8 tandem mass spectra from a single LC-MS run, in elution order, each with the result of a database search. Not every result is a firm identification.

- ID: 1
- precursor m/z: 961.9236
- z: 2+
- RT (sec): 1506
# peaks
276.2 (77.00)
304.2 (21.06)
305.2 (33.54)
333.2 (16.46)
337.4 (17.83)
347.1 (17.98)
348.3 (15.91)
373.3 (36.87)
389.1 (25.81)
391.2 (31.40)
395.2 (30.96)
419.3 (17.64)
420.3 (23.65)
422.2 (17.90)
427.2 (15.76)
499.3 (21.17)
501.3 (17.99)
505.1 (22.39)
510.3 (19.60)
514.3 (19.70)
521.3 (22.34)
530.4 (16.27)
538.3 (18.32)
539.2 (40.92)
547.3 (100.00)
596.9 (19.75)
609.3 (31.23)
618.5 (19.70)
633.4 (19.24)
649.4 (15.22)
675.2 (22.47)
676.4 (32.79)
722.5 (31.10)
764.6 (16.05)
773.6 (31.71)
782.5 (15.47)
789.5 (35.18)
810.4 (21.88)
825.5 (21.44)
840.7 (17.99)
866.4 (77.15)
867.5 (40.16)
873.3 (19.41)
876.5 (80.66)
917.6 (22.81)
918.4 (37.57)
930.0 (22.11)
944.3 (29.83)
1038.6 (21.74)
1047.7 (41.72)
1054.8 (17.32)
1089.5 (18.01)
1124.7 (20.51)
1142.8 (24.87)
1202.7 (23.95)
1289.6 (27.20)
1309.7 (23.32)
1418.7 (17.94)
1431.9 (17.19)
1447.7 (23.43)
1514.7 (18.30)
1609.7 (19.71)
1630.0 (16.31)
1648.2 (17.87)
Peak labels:
276.2 y2
391.2 y3
547.3 y4
676.4 y5
789.5 y6
918.4 y7
1047.7 y8
1309.7 y10
538.3 b5-18
539.2 b5-17
1514.7 b13-17
Best match: EAINQGM(ox)DEELERDEK via the M+1 peak
P(correct): 35%
Next best: EAIN(deam)QGM(ox)DEELERDEK [30%]; EAINQ(deam)GM(ox)DEELERDEK [20%]; something else [15%]

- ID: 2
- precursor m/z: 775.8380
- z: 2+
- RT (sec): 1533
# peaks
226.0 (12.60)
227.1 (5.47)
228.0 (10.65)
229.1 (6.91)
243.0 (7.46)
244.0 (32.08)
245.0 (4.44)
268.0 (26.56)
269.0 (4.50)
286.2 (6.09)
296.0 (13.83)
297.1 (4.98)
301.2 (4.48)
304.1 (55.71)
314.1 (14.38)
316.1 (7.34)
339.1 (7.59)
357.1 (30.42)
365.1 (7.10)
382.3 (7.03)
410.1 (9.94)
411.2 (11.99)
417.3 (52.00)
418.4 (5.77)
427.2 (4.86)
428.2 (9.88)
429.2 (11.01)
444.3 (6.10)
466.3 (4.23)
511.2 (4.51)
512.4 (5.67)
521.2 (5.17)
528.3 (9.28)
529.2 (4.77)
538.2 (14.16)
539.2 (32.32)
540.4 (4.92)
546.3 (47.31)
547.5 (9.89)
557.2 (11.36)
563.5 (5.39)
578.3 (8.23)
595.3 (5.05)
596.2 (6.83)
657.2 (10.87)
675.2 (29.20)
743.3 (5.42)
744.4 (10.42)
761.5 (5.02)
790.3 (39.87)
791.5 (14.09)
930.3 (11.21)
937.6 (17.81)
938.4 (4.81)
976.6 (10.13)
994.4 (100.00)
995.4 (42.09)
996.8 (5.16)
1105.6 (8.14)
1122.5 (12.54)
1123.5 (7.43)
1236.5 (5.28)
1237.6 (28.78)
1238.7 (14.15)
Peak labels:
304.1 y2
417.3 y3
546.3 y4
675.2 y5
790.3 y6
937.6 y7
994.4 y8
1122.5 y9
1237.6 y10
314.1 b3
429.2 b4
557.2 b5
528.3 y4-18
657.2 y5-18
296.0 b3-18
411.2 b4-18
539.2 b5-18
596.2 b6-18
743.3 b7-18
744.4 b7-17
418.4 y3 13C
547.5 y4 13C
791.5 y6 13C
938.4 y7 13C
995.4 y8 13C
1123.5 y9 13C
1238.7 y10 13C
Best match: EAIN(deam)QGM(ox)DEELER
P(correct): 70%
Next best: EAINQ(deam)GM(ox)DEELER [30%]
Same sequence; the site is what is uncertain.

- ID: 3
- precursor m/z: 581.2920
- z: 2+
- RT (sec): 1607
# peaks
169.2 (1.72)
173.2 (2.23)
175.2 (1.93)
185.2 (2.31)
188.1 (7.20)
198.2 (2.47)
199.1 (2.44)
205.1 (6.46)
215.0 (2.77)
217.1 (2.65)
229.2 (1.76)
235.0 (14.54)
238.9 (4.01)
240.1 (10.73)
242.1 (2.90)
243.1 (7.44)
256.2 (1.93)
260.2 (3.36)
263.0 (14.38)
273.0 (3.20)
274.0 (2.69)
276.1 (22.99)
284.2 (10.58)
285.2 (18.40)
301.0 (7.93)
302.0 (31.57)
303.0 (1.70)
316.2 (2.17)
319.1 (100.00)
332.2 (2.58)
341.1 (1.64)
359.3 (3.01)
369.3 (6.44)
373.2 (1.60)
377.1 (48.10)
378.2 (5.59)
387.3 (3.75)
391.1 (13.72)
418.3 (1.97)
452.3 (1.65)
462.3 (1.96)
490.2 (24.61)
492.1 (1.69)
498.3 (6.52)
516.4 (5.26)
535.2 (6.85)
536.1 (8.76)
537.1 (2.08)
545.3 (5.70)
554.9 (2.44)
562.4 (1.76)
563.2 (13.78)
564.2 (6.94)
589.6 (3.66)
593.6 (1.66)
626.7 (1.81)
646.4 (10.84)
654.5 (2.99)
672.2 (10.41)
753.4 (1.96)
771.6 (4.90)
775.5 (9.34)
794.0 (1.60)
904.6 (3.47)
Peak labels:
276.1 y2
391.1 y3
490.2 y4
646.4 y6
775.5 y7
672.2 b7
240.1 b3-18
498.3 b5-18
Best match: GSLEEGVVDTR
P(correct): 99%
Next best: nothing close
Backbone bonds with an ion: 5 of 10 | Order not fixed by the main ion series: G1-E4, G6-V7, T10-R11

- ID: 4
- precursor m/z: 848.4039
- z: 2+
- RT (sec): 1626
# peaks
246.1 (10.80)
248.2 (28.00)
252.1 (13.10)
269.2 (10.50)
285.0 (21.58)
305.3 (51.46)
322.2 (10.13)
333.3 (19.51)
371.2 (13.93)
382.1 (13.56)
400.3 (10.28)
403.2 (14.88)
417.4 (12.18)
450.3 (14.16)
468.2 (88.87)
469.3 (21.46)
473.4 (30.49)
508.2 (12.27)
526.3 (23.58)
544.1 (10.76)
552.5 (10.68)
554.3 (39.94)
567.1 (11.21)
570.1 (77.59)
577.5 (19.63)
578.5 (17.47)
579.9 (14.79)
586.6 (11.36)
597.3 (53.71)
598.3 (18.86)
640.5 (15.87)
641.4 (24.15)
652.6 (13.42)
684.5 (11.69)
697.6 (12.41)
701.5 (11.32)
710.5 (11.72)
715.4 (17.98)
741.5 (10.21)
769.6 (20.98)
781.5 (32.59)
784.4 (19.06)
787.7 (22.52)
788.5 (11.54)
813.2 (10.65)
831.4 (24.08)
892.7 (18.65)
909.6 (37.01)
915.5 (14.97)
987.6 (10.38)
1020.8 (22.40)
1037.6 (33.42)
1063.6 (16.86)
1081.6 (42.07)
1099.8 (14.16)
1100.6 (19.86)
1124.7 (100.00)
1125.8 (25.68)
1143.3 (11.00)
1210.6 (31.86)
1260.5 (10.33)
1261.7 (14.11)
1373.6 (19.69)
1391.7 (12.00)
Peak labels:
248.2 y2
305.3 y3
468.2 y4
597.3 y5
710.5 y6
781.5 y7
909.6 y8
1037.6 y9
1124.7 y10
1261.7 y11
915.5 b8
1391.7 b12
450.3 y4-18
554.3 b5-18
641.4 b6-18
1081.6 b10-18
1210.6 b11-18
1373.6 b12-18
469.3 y4 13C
598.3 y5 13C
1125.8 y10 13C
Best match: Q(deam)GTFHSQQALEYGTK
P(correct): 80%
Next best: something else [20%]

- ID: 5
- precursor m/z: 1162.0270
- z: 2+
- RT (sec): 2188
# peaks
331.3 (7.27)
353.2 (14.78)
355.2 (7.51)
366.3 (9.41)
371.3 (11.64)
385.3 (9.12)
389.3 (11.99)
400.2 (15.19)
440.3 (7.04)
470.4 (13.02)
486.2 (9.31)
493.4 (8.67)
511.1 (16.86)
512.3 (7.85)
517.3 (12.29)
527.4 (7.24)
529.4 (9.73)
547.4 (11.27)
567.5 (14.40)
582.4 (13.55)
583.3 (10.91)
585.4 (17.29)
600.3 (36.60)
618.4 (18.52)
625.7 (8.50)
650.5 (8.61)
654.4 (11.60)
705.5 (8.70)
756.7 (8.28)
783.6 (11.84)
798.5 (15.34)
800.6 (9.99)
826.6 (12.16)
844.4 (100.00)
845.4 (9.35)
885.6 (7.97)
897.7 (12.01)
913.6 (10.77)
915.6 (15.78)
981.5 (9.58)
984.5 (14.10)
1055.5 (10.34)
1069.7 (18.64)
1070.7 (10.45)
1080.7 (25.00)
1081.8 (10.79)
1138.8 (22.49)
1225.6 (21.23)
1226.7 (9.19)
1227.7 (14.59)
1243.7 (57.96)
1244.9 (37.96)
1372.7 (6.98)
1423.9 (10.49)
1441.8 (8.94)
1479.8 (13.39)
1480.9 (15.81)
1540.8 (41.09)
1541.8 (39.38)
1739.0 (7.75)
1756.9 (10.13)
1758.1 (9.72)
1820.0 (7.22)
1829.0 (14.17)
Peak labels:
567.5 y6
783.6 y8
1080.7 y11
1479.8 y15
844.4 b8
1069.7 b10
1243.7 b12
1441.8 b14
1540.8 b15
1756.9 b17
1820.0 y18-17
470.4 b5-17
826.6 b8-18
1225.6 b12-18
1739.0 b17-18
331.3 a4
913.6 a9
845.4 b8 13C
1070.7 b10 13C
1081.8 y11 13C
1244.9 b12 13C
1541.8 b15 13C
Best match: GEGDQNSRPQSSPTVSEATSAAF
P(correct): 85%
Next best: something else [15%]
Backbone bonds with an ion: 6 of 22 | Order not fixed by the main ion series: G1-R8, P9-Q10, P13-T14, S16-E17, A18-F23

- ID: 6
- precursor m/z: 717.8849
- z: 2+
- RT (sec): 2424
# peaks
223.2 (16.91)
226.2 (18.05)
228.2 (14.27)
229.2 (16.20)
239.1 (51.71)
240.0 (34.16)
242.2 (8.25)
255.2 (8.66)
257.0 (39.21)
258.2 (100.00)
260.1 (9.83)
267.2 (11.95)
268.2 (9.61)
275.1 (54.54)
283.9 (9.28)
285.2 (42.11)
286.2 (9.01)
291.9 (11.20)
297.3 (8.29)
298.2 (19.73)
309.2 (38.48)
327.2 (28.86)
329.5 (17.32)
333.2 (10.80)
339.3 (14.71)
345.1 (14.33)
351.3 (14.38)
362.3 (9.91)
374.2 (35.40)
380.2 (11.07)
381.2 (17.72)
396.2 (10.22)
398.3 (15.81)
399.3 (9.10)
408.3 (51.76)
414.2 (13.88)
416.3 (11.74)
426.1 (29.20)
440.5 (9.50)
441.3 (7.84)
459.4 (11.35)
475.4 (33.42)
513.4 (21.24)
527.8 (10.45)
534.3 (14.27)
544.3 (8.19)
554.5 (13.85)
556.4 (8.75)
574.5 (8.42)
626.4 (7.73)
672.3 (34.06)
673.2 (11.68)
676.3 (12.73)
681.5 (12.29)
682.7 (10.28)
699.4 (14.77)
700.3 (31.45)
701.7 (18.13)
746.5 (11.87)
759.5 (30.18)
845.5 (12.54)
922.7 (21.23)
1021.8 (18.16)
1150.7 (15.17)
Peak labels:
260.1 y2
544.3 y5
672.3 y7
759.5 y8
922.7 y9
1021.8 y10
1150.7 y11
285.2 b3
414.2 b4
513.4 b5
676.3 b6
242.2 y2-18
267.2 b3-18
396.2 b4-18
746.5 b7-17
257.0 a3
673.2 y7 13C
Best match: NAVEVYSGANGILK
P(correct): 99%
Next best: nothing close
Backbone bonds with an ion: 7 of 13 | Order not fixed by the main ion series: N1-V3, G8-A9, N10-I12, L13-K14

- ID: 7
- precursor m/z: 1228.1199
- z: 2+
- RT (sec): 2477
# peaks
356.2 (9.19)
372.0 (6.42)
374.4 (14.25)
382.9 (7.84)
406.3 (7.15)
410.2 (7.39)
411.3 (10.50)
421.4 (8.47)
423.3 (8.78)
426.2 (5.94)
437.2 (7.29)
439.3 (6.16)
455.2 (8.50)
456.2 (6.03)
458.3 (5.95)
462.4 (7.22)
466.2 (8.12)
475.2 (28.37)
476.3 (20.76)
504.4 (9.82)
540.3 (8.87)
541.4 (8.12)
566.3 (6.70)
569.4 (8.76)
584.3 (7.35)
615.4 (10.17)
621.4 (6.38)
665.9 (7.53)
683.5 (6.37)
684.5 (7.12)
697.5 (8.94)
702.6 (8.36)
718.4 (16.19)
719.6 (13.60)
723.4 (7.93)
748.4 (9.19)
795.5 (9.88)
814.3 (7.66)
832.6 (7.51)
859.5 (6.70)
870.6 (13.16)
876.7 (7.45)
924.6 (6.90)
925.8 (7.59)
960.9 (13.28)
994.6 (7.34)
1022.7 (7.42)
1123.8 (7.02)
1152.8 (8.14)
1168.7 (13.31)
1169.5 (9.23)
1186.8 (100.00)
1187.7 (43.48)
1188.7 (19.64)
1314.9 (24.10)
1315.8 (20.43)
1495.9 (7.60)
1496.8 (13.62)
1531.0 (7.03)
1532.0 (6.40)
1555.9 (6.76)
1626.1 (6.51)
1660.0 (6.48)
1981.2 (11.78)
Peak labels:
374.4 y3
475.2 y4
718.4 y7
960.9 y9
1186.8 y11
1314.9 y12
1531.0 y14
1660.0 y15
504.4 b4
925.8 b7
1495.9 b12
748.4 b12(2+)
1981.2 b17
356.2 y3-18
458.3 y4-17
1168.7 y11-18
994.6 b8-18
1187.7 y11 13C
1315.8 y12 13C
1532.0 y14 13C
Best match: VLQYYQ(deam)ESEKPEELGSVTVQK
P(correct): 55%
Next best: VLQYYQESEKPEELGSVTVQK via the M+1 peak [15%]; VLQ(deam)YYQESEKPEELGSVTVQK [15%]; something else [15%]

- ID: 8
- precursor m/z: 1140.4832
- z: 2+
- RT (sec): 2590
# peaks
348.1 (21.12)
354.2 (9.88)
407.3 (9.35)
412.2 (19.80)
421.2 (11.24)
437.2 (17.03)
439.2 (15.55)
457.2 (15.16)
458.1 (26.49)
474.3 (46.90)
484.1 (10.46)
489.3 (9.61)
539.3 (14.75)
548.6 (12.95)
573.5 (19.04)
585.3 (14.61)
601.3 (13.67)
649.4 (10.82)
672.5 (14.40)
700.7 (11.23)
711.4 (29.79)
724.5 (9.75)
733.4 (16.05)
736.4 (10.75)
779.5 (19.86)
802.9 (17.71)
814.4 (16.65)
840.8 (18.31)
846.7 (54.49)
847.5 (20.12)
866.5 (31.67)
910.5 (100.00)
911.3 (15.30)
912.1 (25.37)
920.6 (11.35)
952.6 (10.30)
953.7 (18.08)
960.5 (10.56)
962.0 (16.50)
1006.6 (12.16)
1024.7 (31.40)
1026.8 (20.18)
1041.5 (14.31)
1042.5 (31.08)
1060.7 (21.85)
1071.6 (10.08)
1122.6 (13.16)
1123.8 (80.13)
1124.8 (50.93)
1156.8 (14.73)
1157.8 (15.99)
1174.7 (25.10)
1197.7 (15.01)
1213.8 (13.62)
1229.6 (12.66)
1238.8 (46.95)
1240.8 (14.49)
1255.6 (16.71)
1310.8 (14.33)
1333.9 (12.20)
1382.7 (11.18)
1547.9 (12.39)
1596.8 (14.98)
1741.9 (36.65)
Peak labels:
437.2 y3
910.5 y7
1024.7 y8
1123.8 y9
1238.8 y10
1547.9 y13
1041.5 b10
1255.6 b12
1741.9 b16
649.4 y5-17
1006.6 y8-18
601.3 b6-18
952.6 b9-18
1596.8 b15-17
911.3 y7 13C
1124.8 y9 13C
Best match: DDGEDSLTHADVNPFQTM(ox)DR via the M+1 peak
P(correct): 80%
Next best: something else [20%]

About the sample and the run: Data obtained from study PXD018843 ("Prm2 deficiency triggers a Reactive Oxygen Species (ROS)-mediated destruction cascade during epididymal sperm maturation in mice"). The sample was sourced from Mus musculus. The study asks how loss of protamine 2 causes secondary sperm defects in mice. Epididymal sperm proteomes of Prm2-deficient, heterozygous and wild-type males were compared by label-free quantitative proteomics. enzyme=trypsin. Run on LTQ Orbitrap Elite, fragmented with CID. Fragments were measured at unit resolution, so match them within 0.5 m/z.